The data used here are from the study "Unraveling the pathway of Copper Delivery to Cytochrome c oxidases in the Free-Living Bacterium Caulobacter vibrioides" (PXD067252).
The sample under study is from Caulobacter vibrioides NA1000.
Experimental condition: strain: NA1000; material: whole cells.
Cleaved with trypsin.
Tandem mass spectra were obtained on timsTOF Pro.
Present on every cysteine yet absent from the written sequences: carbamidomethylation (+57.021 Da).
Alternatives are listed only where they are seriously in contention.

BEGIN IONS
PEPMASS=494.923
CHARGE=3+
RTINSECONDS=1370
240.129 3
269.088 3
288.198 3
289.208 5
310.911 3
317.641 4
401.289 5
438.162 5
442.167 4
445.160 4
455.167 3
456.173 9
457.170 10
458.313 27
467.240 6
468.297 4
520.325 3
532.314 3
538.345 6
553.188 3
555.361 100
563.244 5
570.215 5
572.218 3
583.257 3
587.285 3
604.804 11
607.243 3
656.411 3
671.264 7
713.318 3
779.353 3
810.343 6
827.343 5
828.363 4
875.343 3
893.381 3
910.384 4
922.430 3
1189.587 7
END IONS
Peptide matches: {"EKPENDNTPGILR": 0.99}
Bond coverage: 6 of 12
Protein match: Lysozyme inhibitor LprI-like N-terminal domain-containing protein (CCNA_03089, A0A0H3CBD6)
Species: Caulobacter vibrioides
Observed mass: 1481.747 Da
Stretches of unproven order: E1-D6, L12-R13
Fragment ions: 555.361: y5 | 458.313: y4 | 604.804: y11-17^2 | 456.173: int. PEND | 671.264: int. PENDNT | 538.345: y5-17 | 827.343: b7 | 570.215: int. PENDN | 401.289: y3 | 910.384: b8-18 | 713.318: b6 | 656.411: y6 | 288.198: y2